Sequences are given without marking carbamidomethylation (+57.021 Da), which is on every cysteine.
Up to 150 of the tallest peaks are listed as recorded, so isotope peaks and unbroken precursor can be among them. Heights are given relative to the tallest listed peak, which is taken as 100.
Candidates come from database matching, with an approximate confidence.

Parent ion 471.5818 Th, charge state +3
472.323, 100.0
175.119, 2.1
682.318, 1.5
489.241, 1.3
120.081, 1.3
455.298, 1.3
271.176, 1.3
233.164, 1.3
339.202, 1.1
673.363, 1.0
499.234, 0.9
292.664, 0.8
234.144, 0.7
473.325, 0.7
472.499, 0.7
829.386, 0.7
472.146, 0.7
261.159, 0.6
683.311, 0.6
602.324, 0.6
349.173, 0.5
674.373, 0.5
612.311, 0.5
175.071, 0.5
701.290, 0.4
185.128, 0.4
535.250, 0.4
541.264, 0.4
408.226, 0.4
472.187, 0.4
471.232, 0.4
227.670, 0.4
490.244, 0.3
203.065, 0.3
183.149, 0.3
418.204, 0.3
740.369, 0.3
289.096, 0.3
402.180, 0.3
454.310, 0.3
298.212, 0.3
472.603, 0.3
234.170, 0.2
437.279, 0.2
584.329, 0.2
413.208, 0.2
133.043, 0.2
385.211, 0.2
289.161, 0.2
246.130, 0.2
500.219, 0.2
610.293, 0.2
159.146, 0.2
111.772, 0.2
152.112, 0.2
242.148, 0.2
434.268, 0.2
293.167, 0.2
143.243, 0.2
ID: PIQCIQAIAENR
Confidence: very high
PTMs: only the fixed ones
Matched intensity: 8%
Bonds covered: 9 of 11
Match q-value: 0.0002
Protein match: Lactotransferrin (LTF, P02788)
Stretches of unproven order: P1-Q3
Matched peaks: 175.119 [y1], 289.161 [y2], 418.204 [y3], 489.241 [y4], 602.324 [y5], 673.363 [y6], 339.202 [b3], 499.234 [b4], 612.311 [b5], 740.369 [b6], 471.232 [y4-18], 292.664 [y5-18^2+], 183.149 [a2], 402.180 [int(IQC)], 133.043 [immonium C(cam)], 293.167 [y5-18^2+ isotope], 490.244 [y4 isotope]

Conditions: Source organism: Homo sapiens. The digestion used trypsin. The peptide ions were fragmented by HCD; the mass spectrometer was Orbitrap Exploris 480.